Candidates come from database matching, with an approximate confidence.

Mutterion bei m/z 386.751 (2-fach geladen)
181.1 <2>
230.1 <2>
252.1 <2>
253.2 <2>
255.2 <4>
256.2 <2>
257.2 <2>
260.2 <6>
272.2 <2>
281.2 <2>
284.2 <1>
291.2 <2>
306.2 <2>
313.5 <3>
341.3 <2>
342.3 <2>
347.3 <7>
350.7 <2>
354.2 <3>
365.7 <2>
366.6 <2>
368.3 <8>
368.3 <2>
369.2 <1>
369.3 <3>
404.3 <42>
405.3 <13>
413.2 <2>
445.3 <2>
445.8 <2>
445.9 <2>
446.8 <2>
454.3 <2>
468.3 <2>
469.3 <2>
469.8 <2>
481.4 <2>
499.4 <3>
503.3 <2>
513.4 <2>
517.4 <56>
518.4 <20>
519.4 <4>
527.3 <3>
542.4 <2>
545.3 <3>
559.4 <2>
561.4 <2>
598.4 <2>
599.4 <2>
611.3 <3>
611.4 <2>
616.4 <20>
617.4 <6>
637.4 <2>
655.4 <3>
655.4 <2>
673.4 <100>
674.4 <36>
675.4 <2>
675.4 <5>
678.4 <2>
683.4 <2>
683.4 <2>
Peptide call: VGVLGSKL
Confidence: 0.99
Modified residues: none
Chemical formula: C35H65N9O10
Calculated mass: 771.4854 Da
Bonds covered: 6 of 7
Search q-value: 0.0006
Protein match: N(G),N(G)-dimethylarginine dimethylaminohydrolase 1 (DDAH1, O94760)
Position in protein: 51-58
Protein's organism: Homo sapiens
Stretches of unproven order: K7-L8
Peak assignments: 260.2 [y2], 347.3 [y3], 369.3 [b4], 404.3 [y4], 405.3 [y4 isotope], 499.4 [y5-H2O], 517.4 [y5], 518.4 [y5 isotope], 616.4 [y6], 617.4 [y6 isotope], 655.4 [y7-H2O], 673.4 [y7], 674.4 [y7 isotope]

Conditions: The material is from Homo sapiens. The sample: material: neural retina; clinical group: healthy (no visual impairment). The sample was digested using chymotrypsin. For these measurements the instrument was timsTOF Pro 2. Fragments were measured at unit resolution, so match them within 0.5 m/z.